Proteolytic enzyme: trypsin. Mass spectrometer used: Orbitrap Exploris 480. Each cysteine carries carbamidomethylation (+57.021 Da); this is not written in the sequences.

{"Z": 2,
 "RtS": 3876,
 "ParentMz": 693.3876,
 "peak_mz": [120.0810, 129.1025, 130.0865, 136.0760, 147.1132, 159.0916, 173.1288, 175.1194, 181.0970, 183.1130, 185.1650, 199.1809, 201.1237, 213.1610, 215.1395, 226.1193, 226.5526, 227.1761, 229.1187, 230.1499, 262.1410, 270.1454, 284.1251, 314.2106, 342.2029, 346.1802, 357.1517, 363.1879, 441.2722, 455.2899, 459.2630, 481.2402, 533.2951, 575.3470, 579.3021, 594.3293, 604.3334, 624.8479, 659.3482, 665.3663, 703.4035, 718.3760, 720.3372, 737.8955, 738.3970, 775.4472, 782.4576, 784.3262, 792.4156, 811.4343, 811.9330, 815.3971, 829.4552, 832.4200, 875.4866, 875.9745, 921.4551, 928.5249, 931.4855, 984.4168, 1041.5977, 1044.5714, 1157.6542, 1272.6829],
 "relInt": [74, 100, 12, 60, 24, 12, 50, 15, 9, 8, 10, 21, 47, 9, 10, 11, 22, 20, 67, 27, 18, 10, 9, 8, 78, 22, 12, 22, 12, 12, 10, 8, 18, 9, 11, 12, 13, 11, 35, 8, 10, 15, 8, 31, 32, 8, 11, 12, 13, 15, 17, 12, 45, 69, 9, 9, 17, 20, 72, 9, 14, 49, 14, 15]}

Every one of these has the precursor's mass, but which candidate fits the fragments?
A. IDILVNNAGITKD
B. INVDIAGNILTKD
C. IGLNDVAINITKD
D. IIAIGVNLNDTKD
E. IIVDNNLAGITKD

A, IDILVNNAGITKD. Per candidate, the matched b and y ions number 13 for A, 4 for B, 4 for C, 4 for D and 7 for E.

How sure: high
Fragment annotation:
201.1237	a2
229.1187	b2
262.1410	y2
314.2106	a3
342.2029	b3
357.1517	int. NNAG
363.1879	y3
441.2722	int. DILV
455.2899	b4
533.2951	y5
604.3334	y6
718.3760	y7
815.3971	y8-NH3
832.4200	y8
931.4855	y9
1044.5714	y10
1157.6542	y11
1272.6829	y12